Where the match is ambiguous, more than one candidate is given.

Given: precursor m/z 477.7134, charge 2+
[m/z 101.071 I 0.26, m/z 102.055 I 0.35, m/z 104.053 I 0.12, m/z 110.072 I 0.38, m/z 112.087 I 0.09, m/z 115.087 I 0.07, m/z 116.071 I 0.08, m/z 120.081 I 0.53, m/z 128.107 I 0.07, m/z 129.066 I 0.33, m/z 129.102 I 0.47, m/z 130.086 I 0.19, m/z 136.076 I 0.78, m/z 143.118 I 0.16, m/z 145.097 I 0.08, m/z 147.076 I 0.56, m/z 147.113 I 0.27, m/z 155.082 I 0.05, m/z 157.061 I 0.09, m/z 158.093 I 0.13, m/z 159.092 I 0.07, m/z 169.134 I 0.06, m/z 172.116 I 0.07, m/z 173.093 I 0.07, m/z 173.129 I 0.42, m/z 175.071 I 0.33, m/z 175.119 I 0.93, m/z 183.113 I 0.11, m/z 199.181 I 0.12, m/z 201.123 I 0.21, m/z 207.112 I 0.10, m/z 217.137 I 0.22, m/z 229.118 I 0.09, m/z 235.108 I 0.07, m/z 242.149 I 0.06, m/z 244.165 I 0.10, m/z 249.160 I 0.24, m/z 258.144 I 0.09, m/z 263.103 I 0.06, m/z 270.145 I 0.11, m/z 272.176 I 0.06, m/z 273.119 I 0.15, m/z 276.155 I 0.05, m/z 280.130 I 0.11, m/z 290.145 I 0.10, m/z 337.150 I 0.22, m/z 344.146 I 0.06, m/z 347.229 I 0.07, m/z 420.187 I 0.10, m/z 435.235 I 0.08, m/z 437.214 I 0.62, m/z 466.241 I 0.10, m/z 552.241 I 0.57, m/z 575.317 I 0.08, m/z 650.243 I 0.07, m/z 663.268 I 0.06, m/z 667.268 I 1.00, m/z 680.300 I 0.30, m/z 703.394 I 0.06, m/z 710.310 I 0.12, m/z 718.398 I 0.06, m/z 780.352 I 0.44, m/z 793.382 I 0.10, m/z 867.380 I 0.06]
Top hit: SSLN[+0.9840]DFDR
Reliability: confident
Calculated mass: 953.4090 Da
Error: +3.4 ppm
Bonds covered: 7 of 7
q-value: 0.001
Order not fixed by the main ion series: none
Fragment annotation: [(112.087, "immonium R-NH3"), (120.081, "immonium F"), (147.076, "a(2)"), (157.061, "b(2)-H2O"), (158.093, "y(1)-NH3"), (173.129, "internal-SL-CO"), (175.071, "b(2)"), (175.119, "y(1)"), (183.113, "internal-SL-H2O"), (201.123, "internal-SL"), (229.118, "internal-LN[+0.9840]"), (235.108, "internal-DF-CO"), (263.103, "internal-DF"), (270.145, "b(3)-H2O"), (273.119, "y(2)-NH3"), (290.145, "y(2)"), (344.146, "internal-LN[+0.9840]D"), (420.187, "y(3)-NH3"), (437.214, "y(3)"), (552.241, "y(4)"), (650.243, "y(5)-NH3"), (667.268, "y(5)"), (780.352, "y(6)"), (867.380, "y(7)")]

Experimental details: Material from Drosophila melanogaster was analysed. Conditions of this sample: strain: w1118; material: ovary; genotype: wild type (control); time: 3-5 days old; treatment: Nxf3 immunoprecipitation; extract: anti-Nxf3 immunoprecipitate, on-bead trypsin digest. The protease here was trypsin. Instrument: Q Exactive HF (fragmentation by HCD).